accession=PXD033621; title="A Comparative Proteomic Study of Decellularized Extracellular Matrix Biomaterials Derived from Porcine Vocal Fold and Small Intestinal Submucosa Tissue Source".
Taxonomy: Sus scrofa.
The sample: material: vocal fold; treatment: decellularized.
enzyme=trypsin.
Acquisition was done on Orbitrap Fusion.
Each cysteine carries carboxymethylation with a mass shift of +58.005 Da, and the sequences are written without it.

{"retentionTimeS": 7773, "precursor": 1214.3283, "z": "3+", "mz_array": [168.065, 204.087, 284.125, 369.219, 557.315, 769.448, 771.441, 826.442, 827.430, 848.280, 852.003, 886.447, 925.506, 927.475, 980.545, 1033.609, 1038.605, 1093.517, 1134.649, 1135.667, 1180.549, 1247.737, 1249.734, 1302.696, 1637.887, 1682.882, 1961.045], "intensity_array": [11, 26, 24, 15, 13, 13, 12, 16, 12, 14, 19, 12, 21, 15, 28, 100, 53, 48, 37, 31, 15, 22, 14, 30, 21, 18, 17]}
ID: VPATPVGFGVIPEGFVNPGETTGGLLTPPLHEILSK
Match confidence: 90%
Not ruled out: -
Modifications: none
Calculated mass: 3639.9552 Da
Share of listed intensity explained: 53%
Bond coverage: 9 of 35
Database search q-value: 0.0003
Observed mass: 3639.963 Da
Labelled peaks: 1033.609 y9 | 1038.605 b11 | 1134.649 y10 | 1135.667 b12 | 980.545 y19(2+) | 284.125 int(PEG) | 1247.737 y11 | 925.506 b10 | 826.442 b9 | 369.219 b4